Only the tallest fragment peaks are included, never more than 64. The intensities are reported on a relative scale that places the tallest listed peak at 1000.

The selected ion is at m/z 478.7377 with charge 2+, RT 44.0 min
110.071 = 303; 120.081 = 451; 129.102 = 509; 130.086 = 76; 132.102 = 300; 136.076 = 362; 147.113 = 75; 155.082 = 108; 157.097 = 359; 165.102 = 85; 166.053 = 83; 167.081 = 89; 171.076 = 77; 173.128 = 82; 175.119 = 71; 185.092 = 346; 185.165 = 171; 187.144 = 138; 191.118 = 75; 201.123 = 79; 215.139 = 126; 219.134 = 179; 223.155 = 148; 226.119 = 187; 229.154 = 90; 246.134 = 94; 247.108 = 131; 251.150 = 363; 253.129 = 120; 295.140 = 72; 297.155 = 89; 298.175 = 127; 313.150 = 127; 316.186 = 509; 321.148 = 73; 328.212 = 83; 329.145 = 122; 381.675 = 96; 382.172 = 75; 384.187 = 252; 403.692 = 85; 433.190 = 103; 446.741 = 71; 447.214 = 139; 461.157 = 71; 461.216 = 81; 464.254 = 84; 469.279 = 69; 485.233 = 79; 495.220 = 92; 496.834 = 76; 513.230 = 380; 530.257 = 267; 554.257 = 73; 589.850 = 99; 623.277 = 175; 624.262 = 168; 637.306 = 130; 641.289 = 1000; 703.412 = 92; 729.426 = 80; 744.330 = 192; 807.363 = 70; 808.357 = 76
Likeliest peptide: SPQAEQPSL
Certainty: 0.99
Formula: C40H65N11O16; Precursor mass error: -0.2 ppm; Matched intensity: 46%; Bonds covered: 7 of 8; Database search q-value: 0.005; Protein match: Zinc finger C3HC-type protein 1 (ZC3HC1, Q86WB0); Protein positions: 62-70; Taxon: Homo sapiens; Order taken from the database: S1-P2
Fragment assignments:
mz,ion
132.102,y1
157.097,a2
167.081,b2-H2O
185.092,b2
201.123,y2-H2O
219.134,y2
226.119,int. PQ
295.140,b3-H2O
297.155,int. PQA
298.175,y3-H2O
313.150,b3
316.186,y3
329.145,int. QAE
384.187,b4
485.233,a5
495.220,b5-H2O
513.230,b5
554.257,int. PQAEQ
623.277,b6-H2O
624.262,b6-NH3
641.289,b6
807.363,b8-H2O

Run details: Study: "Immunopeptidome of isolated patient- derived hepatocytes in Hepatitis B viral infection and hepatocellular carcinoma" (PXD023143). The biological material was derived from Homo sapiens. No digest: the peptides were measured without adding a protease. MS/MS on Orbitrap Fusion Lumos, fragmentation by HCD.